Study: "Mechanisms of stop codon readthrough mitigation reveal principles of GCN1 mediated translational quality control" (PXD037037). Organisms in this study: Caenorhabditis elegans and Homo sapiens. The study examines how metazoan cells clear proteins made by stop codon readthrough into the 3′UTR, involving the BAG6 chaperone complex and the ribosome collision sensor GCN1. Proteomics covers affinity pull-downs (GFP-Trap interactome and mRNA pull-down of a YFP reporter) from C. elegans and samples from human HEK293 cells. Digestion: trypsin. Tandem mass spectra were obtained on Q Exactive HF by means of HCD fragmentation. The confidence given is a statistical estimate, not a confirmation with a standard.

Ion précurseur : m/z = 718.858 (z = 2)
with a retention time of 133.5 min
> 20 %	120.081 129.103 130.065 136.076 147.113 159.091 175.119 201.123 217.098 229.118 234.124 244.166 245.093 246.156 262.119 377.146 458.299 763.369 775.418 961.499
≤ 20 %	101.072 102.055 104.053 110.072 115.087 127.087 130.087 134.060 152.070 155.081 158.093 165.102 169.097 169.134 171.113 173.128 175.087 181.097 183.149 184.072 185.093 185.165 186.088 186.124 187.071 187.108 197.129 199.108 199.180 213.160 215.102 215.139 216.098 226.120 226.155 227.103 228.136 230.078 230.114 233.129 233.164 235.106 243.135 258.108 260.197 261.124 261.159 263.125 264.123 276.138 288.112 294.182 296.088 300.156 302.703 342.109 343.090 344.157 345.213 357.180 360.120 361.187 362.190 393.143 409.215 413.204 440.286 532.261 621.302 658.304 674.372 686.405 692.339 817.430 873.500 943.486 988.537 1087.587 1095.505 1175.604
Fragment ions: imm(F) 120.081, y_1-H2O 129.103, y_1-NH3 130.087, y_1 147.113, imm(W) 159.091, int(TP-CO) 171.113, int(TP-H2O) 181.097, int(DV-CO) 187.108, int(LT-H2O) 197.129, int(TP) 199.108, int(DL-CO) 201.123, int(DV) 215.102, int(LT) 215.139, y_2-H2O 226.155, int(DL) 229.118, a_2 234.124, y_2 244.166, b_2-NH3 245.093, b_2 262.119, y_3 345.213, b_3-NH3 360.120, b_3 377.146, y_4-H2O 440.286, y_4 458.299, y_6 674.372, y_7 775.418, y_8-H2O 943.486, y_8 961.499, y_10 1175.604
Peptide call: NFDVWTTDLTPK (confidence 99%)
Modified residues: none
Formula: C66H97N15O21
Calculated mass: 1435.6983 Da
Matched intensity: 55%
Backbone bonds with an ion: 9 of 11
Protein match: Ribosome biogenesis protein NOP53 (Y39B6A.33, Q9NEU5)
Location: 133-144
Organism: Caenorhabditis elegans
Precursor neutral mass: 1435.701 Da
Order not shown by the fragments: N1-F2, T7-D8